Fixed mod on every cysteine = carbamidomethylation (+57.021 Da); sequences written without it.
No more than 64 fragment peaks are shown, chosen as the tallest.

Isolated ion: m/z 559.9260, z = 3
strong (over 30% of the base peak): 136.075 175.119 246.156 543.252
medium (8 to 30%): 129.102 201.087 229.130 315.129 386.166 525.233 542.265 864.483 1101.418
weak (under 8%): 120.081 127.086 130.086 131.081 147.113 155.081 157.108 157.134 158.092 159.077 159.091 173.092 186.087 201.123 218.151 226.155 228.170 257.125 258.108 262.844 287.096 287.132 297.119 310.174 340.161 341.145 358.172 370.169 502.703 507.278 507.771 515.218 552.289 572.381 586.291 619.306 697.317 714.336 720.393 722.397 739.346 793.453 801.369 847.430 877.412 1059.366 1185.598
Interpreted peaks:
* 120.081 = Imm-F
* 129.102 = y1-H2O
* 130.086 = y1-NH3
* 136.075 = Imm-Y
* 147.113 = y1
* 173.092 = a2
* 201.087 = b2
* 229.130 = y3(2+)
* 310.174 = y2
* 586.291 = y4
* 697.317 = y5-NH3
* 714.336 = y5
* 739.346 = y11(2+)
* 801.369 = b7
* 877.412 = y6
Match: AEVKDEEYQEFYK (confident)
Modifications: none
Formula: C76H108N16O27
Intensity explained: 25%
Bond coverage: 7 of 12
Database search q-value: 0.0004
Measured neutral mass: 1676.756 Da

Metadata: The analysed material came from Pseudomonas aeruginosa BWHPSA046. Lysate (1 mg/mL) incubated with CyC32yne 200 µM or DMSO overnight; click reaction with desthiobiotin-PEG3-azide; acetone precipitation; streptavidin enrichment; in-gel trypsin digestion; nanoLC-MS/MS on Q Exactive Plus (HCD). The sample: strain: PAO1; material: total cell lysate; extract: streptavidin enrichment of desthiobiotin-clicked proteins. The proteins were cleaved with trypsin. Which instrument? Q Exactive Plus. Multiply charged fragments may be listed at their singly charged m/z, since the data were charge-deconvoluted.